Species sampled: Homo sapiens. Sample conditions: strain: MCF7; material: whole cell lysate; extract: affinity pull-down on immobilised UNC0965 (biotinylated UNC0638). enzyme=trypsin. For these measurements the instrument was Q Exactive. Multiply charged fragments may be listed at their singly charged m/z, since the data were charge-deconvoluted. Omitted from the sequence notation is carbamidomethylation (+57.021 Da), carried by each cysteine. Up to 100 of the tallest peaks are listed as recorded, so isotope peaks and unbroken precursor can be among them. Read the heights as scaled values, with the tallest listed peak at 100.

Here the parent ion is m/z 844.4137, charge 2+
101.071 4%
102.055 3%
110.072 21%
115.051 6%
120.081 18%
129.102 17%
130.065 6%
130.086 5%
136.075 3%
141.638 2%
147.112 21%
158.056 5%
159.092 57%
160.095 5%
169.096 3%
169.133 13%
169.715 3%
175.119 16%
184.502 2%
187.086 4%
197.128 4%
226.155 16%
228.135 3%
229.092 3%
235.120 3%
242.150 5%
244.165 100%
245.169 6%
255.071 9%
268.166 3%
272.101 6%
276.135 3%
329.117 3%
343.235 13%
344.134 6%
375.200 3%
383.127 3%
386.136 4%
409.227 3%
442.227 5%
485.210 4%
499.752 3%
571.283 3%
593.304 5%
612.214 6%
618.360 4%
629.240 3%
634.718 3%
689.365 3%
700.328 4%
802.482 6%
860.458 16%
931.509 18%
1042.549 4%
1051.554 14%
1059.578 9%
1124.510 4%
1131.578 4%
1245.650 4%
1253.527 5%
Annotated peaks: y1 147.11; y2 244.17; y3 343.24; y5 618.36; y7 802.48; y8 931.51; y9 1059.58; y10 1245.65; b1 158.06; b2 272.10; b3 329.12; b5 629.24; y1-18 129.10; y1-17 130.09; y2-18 226.16; y9-17 1042.55; b2-17 255.07; b5-17 612.21; internal VP-28 169.13; internal VP 197.13; internal LQ 242.15; internal QF 276.14; internal QFV 375.20; internal QEAL 442.23; immonium Q 101.07; immonium E 102.06; immonium F 120.08; immonium W 159.09; immonium W isotope 160.10; y2 isotope 245.17
Likeliest peptide: (carb)-NNGNWQEALQFVPK
ID confidence: 0.90
Mass error: +0.8 ppm
Species: Homo sapiens